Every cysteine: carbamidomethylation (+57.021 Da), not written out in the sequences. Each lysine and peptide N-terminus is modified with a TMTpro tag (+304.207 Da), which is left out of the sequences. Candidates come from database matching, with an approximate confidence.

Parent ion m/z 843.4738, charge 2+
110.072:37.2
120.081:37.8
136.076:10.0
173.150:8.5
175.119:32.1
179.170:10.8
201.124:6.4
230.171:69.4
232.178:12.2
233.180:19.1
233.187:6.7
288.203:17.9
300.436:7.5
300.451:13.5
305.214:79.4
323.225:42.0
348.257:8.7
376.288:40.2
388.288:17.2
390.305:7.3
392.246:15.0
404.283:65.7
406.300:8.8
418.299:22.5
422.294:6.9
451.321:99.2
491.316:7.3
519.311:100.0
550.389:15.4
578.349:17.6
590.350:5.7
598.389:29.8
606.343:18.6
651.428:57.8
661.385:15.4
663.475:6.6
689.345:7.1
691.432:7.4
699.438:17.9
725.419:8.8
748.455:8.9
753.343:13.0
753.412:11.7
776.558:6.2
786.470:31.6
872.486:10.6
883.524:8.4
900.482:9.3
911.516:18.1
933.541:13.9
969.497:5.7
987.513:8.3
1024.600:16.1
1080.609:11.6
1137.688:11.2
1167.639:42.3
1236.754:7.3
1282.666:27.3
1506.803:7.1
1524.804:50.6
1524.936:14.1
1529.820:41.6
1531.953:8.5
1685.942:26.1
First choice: VN[+0.9840]SFFSTFK (confidence 99%)
Elemental formula: C68[13C]14H122N12[15N]4O21
Intensity explained: 51%
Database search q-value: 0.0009
Protein: Apolipoprotein A-IV (APOA4, P06727)
Residues: 351-359
Observed mass: 1684.933 Da
Order taken from the database: none
Fragment matches:
110.072:37.2 [unknown]
120.081:37.8 [imm F]
136.076:10.0 [unknown]
173.150:8.5 [unknown]
175.119:32.1 [unknown]
179.170:10.8 [unknown]
201.124:6.4 [unknown]
230.171:69.4 [unknown]
232.178:12.2 [unknown]
233.180:19.1 [unknown]
233.187:6.7 [unknown]
288.203:17.9 [unknown]
300.436:7.5 [unknown]
300.451:13.5 [unknown]
305.214:79.4 [cleaved tag]
323.225:42.0 [unknown]
348.257:8.7 [unknown]
376.288:40.2 [a(1)]
388.288:17.2 [unknown]
390.305:7.3 [unknown]
392.246:15.0 [unknown]
404.283:65.7 [b(1)]
406.300:8.8 [unknown]
418.299:22.5 [unknown]
422.294:6.9 [unknown]
451.321:99.2 [y(1)]
491.316:7.3 [a(2)]
519.311:100.0 [b(2)]
550.389:15.4 [unknown]
578.349:17.6 [a(3)]
590.350:5.7 [unknown]
598.389:29.8 [y(2)]
606.343:18.6 [b(3)]
651.428:57.8 [unknown]
661.385:15.4 [unknown]
663.475:6.6 [unknown]
689.345:7.1 [unknown]
691.432:7.4 [unknown]
699.438:17.9 [y(3)]
725.419:8.8 [a(4)]
748.455:8.9 [unknown]
753.343:13.0 [unknown]
753.412:11.7 [b(4)]
776.558:6.2 [unknown]
786.470:31.6 [y(4)]
872.486:10.6 [a(5)]
883.524:8.4 [unknown]
900.482:9.3 [b(5)]
911.516:18.1 [unknown]
933.541:13.9 [y(5)]
969.497:5.7 [b(6)-H2O]
987.513:8.3 [b(6)]
1024.600:16.1 [unknown]
1080.609:11.6 [y(6)]
1137.688:11.2 [unknown]
1167.639:42.3 [y(7)]
1236.754:7.3 [unknown]
1282.666:27.3 [y(8)]
1506.803:7.1 [unknown]
1524.804:50.6 [unknown]
1524.936:14.1 [unknown]
1529.820:41.6 [unknown]
1531.953:8.5 [unknown]
1685.942:26.1 [precursor]

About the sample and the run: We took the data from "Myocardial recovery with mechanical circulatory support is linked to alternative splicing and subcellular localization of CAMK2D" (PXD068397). The sample derives from Homo sapiens. Protein cleavage by trypsin. Tandem mass spectra were obtained on Q Exactive HF-X. Multiply charged fragments may be listed at their singly charged m/z, since the data were charge-deconvoluted.